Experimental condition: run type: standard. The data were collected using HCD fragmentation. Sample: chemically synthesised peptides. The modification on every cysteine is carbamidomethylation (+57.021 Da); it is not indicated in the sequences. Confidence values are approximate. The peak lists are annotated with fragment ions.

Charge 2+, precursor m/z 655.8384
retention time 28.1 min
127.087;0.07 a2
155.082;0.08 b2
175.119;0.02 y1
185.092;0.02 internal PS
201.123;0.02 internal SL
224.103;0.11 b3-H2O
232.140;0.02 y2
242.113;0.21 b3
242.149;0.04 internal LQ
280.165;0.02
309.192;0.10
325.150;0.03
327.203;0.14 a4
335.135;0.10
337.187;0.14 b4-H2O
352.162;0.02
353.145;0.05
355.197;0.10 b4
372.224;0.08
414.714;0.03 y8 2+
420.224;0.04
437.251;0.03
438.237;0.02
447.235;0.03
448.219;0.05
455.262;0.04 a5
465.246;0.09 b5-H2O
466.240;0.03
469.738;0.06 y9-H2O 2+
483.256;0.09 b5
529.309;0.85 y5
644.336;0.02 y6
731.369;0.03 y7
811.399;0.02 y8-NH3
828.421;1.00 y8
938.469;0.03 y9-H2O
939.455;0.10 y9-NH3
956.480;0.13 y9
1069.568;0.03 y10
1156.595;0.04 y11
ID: GPSLQPSDPSLGR
Posterior probability: 99%
Monoisotopic mass: 1309.6626 Da
Explained intensity: 86%
Cleavages seen: 9 of 12